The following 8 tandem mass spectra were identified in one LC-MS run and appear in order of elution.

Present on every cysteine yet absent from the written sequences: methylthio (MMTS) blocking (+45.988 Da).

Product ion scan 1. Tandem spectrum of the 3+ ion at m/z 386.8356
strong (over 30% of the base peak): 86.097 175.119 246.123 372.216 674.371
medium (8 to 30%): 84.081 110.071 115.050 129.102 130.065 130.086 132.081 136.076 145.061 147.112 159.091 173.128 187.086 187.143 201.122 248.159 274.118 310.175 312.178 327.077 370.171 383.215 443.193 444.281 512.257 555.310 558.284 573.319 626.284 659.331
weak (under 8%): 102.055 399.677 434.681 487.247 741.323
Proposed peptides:
1. SWSGDNEAHR (0.99)
Fragment ions: {"102.055": "imm. E", "110.071": "imm. H", "159.091": "imm. W", "175.119": "y1", "246.123": "a2", "274.118": "b2", "312.178": "y2", "383.215": "y3", "399.677": "y7++", "434.681": "y8-NH3++", "443.193": "y8++", "512.257": "y4", "741.323": "y6"}

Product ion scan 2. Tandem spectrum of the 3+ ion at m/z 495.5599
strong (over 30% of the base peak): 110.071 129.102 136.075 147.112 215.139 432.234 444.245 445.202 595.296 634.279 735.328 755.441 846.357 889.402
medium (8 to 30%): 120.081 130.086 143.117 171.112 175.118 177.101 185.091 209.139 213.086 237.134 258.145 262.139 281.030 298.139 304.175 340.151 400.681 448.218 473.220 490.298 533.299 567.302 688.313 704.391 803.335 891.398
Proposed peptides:
1. RFQYSDDEPAEK (0.99)
Fragment ions: {"120.081": "imm. F", "129.102": "y1-H2O", "130.086": "y1-NH3", "136.075": "imm. Y", "147.112": "y1", "258.145": "y2-H2O", "298.139": "int. EPA", "304.175": "b2", "432.234": "b3", "444.245": "y4", "567.302": "a4", "595.296": "b4", "688.313": "y6", "803.335": "y7"}

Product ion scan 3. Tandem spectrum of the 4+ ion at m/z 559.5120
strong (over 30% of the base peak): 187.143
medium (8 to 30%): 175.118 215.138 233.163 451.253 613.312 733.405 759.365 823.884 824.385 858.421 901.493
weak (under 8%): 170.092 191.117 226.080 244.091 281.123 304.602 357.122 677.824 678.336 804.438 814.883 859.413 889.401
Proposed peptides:
1. TIENMEYEGEHHASYLRR (0.90)
Fragment ions: {"175.118": "y1", "187.143": "a2", "215.138": "b2", "226.080": "int. EN-H2O", "244.091": "int. EN", "613.312": "y10++", "677.824": "y11++", "759.365": "y12++", "814.883": "y13-H2O++", "823.884": "y13++", "824.385": "y13++ iso1", "889.401": "y14++"}

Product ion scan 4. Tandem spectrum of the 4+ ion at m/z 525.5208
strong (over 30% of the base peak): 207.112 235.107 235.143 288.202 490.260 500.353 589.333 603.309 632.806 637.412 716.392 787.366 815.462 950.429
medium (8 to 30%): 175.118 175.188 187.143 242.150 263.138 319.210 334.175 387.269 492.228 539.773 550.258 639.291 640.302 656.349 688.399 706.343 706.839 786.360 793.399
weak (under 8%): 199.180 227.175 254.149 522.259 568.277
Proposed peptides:
1. RVGNTQHLGDGEFVVSDLR (0.99)
Fragment ions: {"175.118": "y1", "288.202": "y2", "490.260": "y4", "539.773": "b10++", "568.277": "b11++", "589.333": "y5", "632.806": "b12++", "656.349": "b6", "688.399": "y6", "706.343": "b13++", "706.839": "b13++ iso1", "793.399": "b7"}

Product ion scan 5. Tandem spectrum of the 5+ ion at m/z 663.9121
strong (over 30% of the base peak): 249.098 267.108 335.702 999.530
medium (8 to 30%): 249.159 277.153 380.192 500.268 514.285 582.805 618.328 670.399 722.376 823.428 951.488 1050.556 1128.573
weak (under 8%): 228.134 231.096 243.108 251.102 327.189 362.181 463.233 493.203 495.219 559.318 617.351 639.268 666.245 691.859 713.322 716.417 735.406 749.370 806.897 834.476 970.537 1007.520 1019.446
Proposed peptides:
1. EHLTEGGNM[+15.9949]AFHNHLNDFAHIEDPLERR (0.90)
Fragment ions: {"228.134": "int. LN", "231.096": "int. TE", "249.098": "b2-H2O", "267.108": "b2", "327.189": "y5-NH3++", "335.702": "y5++", "362.181": "b3-H2O", "380.192": "b3", "463.233": "b4-H2O", "493.203": "b9++", "495.219": "int. HIED", "514.285": "y8++", "582.805": "y9++", "618.328": "y10++", "670.399": "y5", "691.859": "y11++", "749.370": "y12++"}

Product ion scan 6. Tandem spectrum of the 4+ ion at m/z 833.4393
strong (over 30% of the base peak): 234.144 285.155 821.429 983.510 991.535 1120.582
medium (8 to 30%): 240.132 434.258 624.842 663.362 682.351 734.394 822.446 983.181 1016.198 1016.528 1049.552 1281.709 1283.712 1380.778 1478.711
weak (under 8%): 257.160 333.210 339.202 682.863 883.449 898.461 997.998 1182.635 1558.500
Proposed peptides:
1. GQVVGSIIALDRQEVVSTDDKEGLSATQTVSK (0.90)
Fragment ions: {"234.144": "y2", "257.160": "a3", "285.155": "b3", "333.210": "y3", "434.258": "y4", "624.842": "y12++", "663.362": "y6", "682.351": "y13++", "734.394": "y7", "821.429": "y8", "883.449": "y17++", "983.181": "y28+++", "991.535": "y10", "1016.198": "y29+++", "1016.528": "y29+++ iso1", "1120.582": "y11", "1478.711": "y14"}

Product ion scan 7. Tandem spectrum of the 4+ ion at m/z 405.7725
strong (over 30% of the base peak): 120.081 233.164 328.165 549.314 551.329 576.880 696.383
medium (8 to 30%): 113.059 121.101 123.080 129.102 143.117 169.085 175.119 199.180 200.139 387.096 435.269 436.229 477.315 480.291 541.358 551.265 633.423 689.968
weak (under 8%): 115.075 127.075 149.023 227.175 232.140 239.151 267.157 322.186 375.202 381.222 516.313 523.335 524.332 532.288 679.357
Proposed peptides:
1. AGIIIAKLSVIPIRR (0.90)
Fragment ions: {"175.119": "y1", "477.315": "y8++", "524.332": "y4-NH3", "541.358": "y4", "576.880": "y10++", "633.423": "y11++", "689.968": "y12++"}

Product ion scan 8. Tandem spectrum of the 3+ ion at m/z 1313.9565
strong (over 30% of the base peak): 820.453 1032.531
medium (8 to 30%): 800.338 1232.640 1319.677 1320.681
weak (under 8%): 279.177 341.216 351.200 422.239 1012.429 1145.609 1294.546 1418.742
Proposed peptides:
1. IQVNDDDPDPNANAANGSDEIDQLVSSLPDPSTLAGFK (0.90)
Fragment ions: {"341.216": "b3", "351.200": "y3", "422.239": "y4", "800.338": "b7", "820.453": "y8", "1032.531": "y10", "1145.609": "y11", "1232.640": "y12", "1294.546": "b12", "1319.677": "y13", "1320.681": "y13 iso1", "1418.742": "y14"}

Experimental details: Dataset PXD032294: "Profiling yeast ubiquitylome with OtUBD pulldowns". The material is from Saccharomyces cerevisiae. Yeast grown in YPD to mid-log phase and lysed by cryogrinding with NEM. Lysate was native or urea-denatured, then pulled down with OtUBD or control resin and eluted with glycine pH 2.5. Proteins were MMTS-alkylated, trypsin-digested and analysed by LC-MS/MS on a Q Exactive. Conditions of this sample: material: whole cell lysate, affinity pulldown eluate; medium: YPD; time: mid-exponential phase. enzyme=trypsin. Note that the instrument was Q Exactive.